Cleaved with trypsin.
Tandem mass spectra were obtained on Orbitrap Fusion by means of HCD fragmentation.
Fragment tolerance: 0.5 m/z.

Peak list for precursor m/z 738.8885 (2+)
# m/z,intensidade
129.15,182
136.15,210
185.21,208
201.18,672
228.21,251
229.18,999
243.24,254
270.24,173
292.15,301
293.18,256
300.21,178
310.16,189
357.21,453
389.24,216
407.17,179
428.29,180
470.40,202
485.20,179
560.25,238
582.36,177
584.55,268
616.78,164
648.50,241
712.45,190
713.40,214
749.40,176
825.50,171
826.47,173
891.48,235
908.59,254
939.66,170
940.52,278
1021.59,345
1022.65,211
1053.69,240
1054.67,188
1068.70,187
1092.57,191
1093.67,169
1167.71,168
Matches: {"VEAGVIKDQLNQY": 0.99}
Modifications: none
Theoretical neutral mass: 1475.7620 Da
Precursor mass error: +0.3 ppm
Explained intensity: 58%
Backbone bonds with an ion: 9 of 12
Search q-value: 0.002
Observed mass: 1475.762 Da
Fragment matches:
310.16 y2
908.59 y7
1021.59 y8
229.18 b2
300.21 b3
357.21 b4
940.52 b9
1053.69 b10
1167.71 b11
584.55 b11(2+)
648.50 b12(2+)
292.15 y2-H2O
407.17 y3-NH3
891.48 y7-NH3
201.18 a2
428.29 a5
136.15 imm. Y
1022.65 y8 M+1
1054.67 b10 M+1